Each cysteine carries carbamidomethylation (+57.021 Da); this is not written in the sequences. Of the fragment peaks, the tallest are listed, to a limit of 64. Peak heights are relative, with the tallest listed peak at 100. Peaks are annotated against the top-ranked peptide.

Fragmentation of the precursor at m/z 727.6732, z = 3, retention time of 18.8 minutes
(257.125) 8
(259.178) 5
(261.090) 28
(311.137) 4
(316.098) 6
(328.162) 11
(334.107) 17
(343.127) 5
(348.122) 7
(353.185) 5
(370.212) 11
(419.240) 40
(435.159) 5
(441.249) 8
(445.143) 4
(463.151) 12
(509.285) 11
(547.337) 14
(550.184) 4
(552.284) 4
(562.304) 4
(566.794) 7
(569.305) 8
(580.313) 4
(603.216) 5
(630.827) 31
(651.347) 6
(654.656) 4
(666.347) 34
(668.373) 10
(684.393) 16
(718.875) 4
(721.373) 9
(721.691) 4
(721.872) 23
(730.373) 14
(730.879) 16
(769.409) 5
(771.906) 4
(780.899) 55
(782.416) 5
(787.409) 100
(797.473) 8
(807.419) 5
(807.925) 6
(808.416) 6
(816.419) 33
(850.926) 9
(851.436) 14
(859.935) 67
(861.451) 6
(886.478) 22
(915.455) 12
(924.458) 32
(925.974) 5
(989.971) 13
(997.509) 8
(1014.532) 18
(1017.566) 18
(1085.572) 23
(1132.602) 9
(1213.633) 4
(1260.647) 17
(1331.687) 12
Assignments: y16²⁺ at 859.935; y14²⁺ at 780.899; y3 at 419.240; y12²⁺ at 666.347; y15²⁺ at 816.419; y17²⁺ at 924.458; y11²⁺ at 630.827; int ME at 261.090; y13-NH3²⁺ at 721.872; y8 at 1017.566; b3 at 334.107; y11 at 1260.647; y13²⁺ iso1 at 730.879; y5 at 684.393; y13²⁺ at 730.373; y4 at 547.337; y16-H2O²⁺ iso1 at 851.436; y18²⁺ at 989.971; y12 at 1331.687; y17-H2O²⁺ at 915.455; b4 at 463.151; y8²⁺ at 509.285; int QAGA at 328.162; y9 at 1132.602; y13-H2O²⁺ at 721.373; y16-H2O²⁺ at 850.926; int QAG at 257.125; y6 at 797.473; int MES at 348.122; y9²⁺ at 566.794; y15-H2O²⁺ iso1 at 807.925; b3-H2O at 316.098; b6-H2O at 603.216; y15-H2O²⁺ at 807.419; b4-H2O at 445.143; b5 at 550.184
Sequence: SDMESATQAGADGYIHKPFR
ID confidence: firm
Modifications: none
Theoretical neutral mass: 2179.9957 Da
Intensity explained: 68%
Bonds covered: 14 of 19
Protein match: Response regulator (BHS09_28295, A0A4Y6BVX4)
Protein's organism: Myxococcus xanthus
Observed mass: 2179.998 Da
Further peaks fit a co-eluting peptide: LGAQAQVPGAAGTWK/2 at m/z 727.89, with b5 at 441.249; b6 at 569.305; b7 at 668.373; y8 at 787.409; y9 at 886.478; y10 at 1014.532; y11 at 1085.572; y12 at 1213.633

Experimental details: Taxon: Myxococcus xanthus. Sample details: material: cells; treatment: biotin 100 µM and cephalexin 35 µg/ml; time: 4 h; medium: 1% CTT liquid medium; extract: streptavidin enrichment of biotinylated proteins, on-bead tryptic digest. Digested with trypsin. MS2 spectra: HCD, acquired on Orbitrap Exploris 480.